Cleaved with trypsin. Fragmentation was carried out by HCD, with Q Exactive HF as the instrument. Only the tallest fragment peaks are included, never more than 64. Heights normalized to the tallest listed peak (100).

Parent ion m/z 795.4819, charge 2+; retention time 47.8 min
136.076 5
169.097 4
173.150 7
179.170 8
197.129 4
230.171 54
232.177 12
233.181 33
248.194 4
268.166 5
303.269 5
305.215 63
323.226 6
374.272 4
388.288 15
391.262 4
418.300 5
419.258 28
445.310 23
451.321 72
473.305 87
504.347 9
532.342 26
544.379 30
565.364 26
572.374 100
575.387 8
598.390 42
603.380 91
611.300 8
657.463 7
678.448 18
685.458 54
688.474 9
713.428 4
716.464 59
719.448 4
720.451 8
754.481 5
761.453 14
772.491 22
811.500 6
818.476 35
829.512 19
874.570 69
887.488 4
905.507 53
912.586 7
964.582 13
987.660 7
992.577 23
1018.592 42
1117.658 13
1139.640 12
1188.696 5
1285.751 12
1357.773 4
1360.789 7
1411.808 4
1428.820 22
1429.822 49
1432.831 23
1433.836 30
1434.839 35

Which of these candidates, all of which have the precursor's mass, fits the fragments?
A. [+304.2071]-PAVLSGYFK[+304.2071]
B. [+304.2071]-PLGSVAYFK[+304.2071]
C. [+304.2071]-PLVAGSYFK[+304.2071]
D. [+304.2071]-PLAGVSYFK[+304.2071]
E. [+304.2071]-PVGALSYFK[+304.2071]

Answer: A, [+304.2071]-PAVLSGYFK[+304.2071]. Matched fragment ions of the b and y series: 15 for A, 9 for B, 9 for C, 7 for D and 7 for E.

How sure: very high
Peaks accounted for: 136.076 (imm. Y); 305.215 (tag ion); 374.272 (a1); 445.310 (a2); 451.321 (y1); 473.305 (b2); 544.379 (a3); 572.374 (b3); 598.390 (y2); 657.463 (a4); 685.458 (b4); 754.481 (b5-H2O); 761.453 (y3); 772.491 (b5); 811.500 (b6-H2O); 818.476 (y4); 829.512 (b6); 905.507 (y5); 964.582 (a7); 992.577 (b7); 1018.592 (y6); 1117.658 (y7); 1139.640 (b8); 1188.696 (y8)